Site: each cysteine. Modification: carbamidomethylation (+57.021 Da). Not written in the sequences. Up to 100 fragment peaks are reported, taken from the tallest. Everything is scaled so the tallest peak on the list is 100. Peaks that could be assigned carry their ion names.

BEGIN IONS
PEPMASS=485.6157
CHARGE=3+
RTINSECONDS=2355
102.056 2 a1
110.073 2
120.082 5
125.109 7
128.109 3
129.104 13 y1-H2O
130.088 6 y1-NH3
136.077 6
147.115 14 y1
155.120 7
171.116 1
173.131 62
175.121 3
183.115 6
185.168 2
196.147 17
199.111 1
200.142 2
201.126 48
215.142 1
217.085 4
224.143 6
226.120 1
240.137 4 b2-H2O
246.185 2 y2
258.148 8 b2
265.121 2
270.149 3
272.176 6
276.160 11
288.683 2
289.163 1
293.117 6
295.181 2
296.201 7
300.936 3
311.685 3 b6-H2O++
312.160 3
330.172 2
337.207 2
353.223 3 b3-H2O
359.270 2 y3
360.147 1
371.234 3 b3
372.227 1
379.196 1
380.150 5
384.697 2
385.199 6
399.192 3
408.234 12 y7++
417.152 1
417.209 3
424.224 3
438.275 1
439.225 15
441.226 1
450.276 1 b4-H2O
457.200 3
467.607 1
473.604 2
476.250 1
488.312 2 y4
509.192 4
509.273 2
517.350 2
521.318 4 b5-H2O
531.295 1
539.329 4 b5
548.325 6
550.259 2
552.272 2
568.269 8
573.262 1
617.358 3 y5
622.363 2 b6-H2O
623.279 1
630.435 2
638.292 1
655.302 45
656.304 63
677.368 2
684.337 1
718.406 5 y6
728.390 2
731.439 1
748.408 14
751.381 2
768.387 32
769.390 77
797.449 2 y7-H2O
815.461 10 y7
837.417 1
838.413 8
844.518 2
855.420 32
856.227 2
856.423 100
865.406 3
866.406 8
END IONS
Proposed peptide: EKLPATPTEEIVK
Certainty: 90%
PTMs: none | Error: +15.4 ppm | Share of listed intensity explained: 13% | Backbone bonds with an ion: 10 of 12 | Source protein: ATP-dependent Clp protease ATP-binding subunit (CKN69_08040, A0A5F0MEA2) | Location: 728-740 | Protein's organism: Carnobacterium divergens | Observed mass: 1453.825 Da | Residues whose order the peaks leave open: E1-K2, P4-A5
Likely co-fragmented peptide: LSISEYEK, charge 2, m/z 484.76; its peaks: 201.126 -> b2, 276.160 -> y2, 439.225 -> y3, 568.269 -> y4, 655.302 -> y5, 768.387 -> y6, 855.420 -> y7

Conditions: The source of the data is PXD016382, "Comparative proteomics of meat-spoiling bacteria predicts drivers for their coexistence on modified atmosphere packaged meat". Conditions of this sample: material: bacterial cells; medium: meat simulation medium; time: exponential growth phase. Protein cleavage by trypsin. Instrument used: Q Exactive HF-X. Fragmentation used: HCD.